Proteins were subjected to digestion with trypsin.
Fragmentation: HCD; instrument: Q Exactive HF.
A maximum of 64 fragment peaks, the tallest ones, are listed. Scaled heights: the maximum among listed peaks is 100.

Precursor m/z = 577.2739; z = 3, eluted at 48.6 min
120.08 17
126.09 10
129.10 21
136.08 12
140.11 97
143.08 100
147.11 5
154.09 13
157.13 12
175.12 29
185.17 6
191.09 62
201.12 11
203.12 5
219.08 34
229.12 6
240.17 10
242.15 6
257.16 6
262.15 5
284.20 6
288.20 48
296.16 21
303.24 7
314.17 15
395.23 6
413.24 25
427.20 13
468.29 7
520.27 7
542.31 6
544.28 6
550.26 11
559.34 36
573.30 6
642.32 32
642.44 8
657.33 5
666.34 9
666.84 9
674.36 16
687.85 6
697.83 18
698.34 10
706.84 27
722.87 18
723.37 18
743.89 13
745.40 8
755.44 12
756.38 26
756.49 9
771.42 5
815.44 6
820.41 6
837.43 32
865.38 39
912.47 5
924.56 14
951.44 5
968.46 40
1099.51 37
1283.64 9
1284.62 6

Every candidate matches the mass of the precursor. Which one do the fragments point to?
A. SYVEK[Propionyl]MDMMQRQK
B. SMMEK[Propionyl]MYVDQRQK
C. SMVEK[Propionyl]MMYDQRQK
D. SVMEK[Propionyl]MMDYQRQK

Answer: C (SMVEK[Propionyl]MMYDQRQK). Number of matched b and y ions: 2 for A, 5 for B, 12 for C and 9 for D.

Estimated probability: 90%
Identified fragments:
y1-H2O: 129.10
imm(Y): 136.08
y1: 147.11
a2: 191.09
b2: 219.08
y2-H2O: 257.16
int. VEK[Propionyl]-H2O: 395.23
int. VEK[Propionyl]: 413.24
y4-NH3: 542.31
int. MVEK[Propionyl]: 544.28
y8²⁺: 550.26
y4: 559.34
y9²⁺: 642.32
y5-NH3: 657.33
y5: 674.36
y10-H2O²⁺: 697.83
y10²⁺: 706.84
y11²⁺: 756.38
y6: 837.43
y7-NH3: 951.44
y7: 968.46
y8: 1099.51
y9: 1283.64